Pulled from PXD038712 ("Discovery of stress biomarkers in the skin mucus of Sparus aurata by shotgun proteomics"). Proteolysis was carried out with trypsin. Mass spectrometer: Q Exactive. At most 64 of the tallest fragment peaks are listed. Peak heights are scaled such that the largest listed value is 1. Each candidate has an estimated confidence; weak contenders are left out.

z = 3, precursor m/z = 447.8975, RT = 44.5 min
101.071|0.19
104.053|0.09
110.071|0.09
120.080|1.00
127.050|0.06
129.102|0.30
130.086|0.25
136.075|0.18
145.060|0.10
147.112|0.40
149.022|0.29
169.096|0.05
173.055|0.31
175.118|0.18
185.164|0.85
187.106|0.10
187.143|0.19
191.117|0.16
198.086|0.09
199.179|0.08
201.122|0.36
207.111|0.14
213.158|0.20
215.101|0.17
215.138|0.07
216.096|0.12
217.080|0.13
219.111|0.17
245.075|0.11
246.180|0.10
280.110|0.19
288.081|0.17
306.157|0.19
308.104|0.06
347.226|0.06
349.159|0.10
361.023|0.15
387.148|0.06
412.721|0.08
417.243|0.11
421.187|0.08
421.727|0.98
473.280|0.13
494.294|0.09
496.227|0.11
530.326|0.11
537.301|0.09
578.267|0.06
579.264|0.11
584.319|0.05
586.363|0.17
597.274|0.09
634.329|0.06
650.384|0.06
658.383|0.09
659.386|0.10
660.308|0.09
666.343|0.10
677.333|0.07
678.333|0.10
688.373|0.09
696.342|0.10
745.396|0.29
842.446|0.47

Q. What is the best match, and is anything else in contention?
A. IVDGDPGGHFTVK (confidence 0.99)

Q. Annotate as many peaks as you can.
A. {"immonium F": 120.080, "y8++": 421.727, "a2": 185.164, "y8": 842.446, "y1": 147.112, "TV internal": 201.122, "DG internal": 173.055, "y1-H2O": 129.102, "y7": 745.396, "y1-NH3": 130.086, "b2": 213.158, "DGD internal": 288.081, "VD internal": 215.101, "PGGHF internal": 496.227, "VD-CO internal": 187.106, "PGGH internal": 349.159, "DG-CO internal": 145.060, "y2": 246.180, "y6": 688.373, "immonium H": 110.071, "y4": 494.294, "PGGHFT internal": 597.274, "y8-H2O++": 412.721, "VDGD internal": 387.148, "y3": 347.226}

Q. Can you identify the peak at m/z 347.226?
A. What appears at m/z 347.226 is y3, namely the last 3 residues (TVK), charge 1+.

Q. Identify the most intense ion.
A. The ion observed at m/z 120.080 is immonium F. It represents the immonium ion of phenylalanine.

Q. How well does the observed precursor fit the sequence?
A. Theoretical m/z 447.8981; mass error -1.3 ppm.